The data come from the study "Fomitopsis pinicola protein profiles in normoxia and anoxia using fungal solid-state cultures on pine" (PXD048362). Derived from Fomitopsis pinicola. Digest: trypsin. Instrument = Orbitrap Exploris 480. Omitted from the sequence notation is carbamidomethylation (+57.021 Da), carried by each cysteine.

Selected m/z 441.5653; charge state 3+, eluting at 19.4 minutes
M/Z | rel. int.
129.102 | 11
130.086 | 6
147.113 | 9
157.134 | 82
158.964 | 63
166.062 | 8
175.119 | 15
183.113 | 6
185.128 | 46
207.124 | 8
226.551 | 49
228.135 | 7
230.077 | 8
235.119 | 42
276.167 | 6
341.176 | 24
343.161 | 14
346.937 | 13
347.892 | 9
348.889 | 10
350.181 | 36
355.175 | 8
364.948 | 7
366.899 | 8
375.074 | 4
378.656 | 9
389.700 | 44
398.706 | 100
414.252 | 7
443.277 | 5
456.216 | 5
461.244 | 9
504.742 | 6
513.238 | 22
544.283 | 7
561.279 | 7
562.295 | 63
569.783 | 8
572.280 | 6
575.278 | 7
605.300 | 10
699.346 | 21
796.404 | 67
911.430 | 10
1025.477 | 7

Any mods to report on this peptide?
No, nothing to report.

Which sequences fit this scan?
LALNDPHTNATR
Reliability: near certain

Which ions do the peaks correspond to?
398.71 y7^2+; 157.13 a2; 796.40 y7; 562.30 y5; 185.13 b2; 389.70 y7-H2O^2+; 235.12 int PH; 350.18 y6^2+; 341.18 y6-H2O^2+; 513.24 y9^2+; 699.35 y6; 175.12 y1; 343.16 int LND; 605.30 y11^2+; 911.43 y8; 461.24 y4; 230.08 int ND; 569.78 y10^2+; 207.12 int PH-CO; 1025.48 y9; 228.14 int LN; 544.28 y5-H2O; 276.17 y2; 456.22 y8^2+